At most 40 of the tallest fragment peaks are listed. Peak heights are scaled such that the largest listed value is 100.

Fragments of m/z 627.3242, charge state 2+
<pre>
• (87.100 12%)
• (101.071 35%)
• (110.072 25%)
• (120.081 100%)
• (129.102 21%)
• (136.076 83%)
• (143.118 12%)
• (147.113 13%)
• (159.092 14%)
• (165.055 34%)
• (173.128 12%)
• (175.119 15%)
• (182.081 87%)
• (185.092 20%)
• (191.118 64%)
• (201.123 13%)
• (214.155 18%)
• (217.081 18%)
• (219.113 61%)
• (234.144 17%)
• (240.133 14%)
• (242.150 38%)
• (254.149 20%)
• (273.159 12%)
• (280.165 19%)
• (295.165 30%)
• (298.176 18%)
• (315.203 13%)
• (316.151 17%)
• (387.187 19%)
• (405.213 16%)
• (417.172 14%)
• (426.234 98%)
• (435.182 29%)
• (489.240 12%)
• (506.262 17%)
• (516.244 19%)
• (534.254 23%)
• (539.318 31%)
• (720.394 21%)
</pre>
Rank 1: AFTDVPSIQIY
ID confidence: 99%
PTMs: none | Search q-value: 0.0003 | Protein match: CLIP-associating protein 1 (CLASP2, F6YSC7) | Position in protein: 307-317 | Protein's organism: Callithrix jacchus | Order not shown by the fragments: A1-F2, T3-D4, P6-Q9
Fragment ions: y1 = 182.081 | y2 = 295.165 | y6 = 720.394 | b2 = 219.113 | b4 = 435.182 | b5 = 534.254 | y3-18 = 405.213 | b4-18 = 417.172 | b5-18 = 516.244 | a2 = 191.118 | a5 = 506.262 | internal-SI-28 = 173.128 | internal-PS = 185.092 | internal-SI = 201.123 | internal-IQ-28 = 214.155 | internal-TD = 217.081 | internal-IQ = 242.150 | internal-PSI-18 = 280.165 | internal-PSI = 298.176 | internal-TDV = 316.151 | internal-PSIQ = 426.234 | internal-PSIQI = 539.318 | immonium Q = 101.071 | immonium F = 120.081 | immonium Y = 136.076

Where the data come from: Organisms in this study: Callithrix jacchus and Mus musculus. The sample: health: normal; time: adult; extract: postsynaptic density fraction. The proteins were cleaved with trypsin. Which instrument and fragmentation? Q Exactive HF-X and HCD.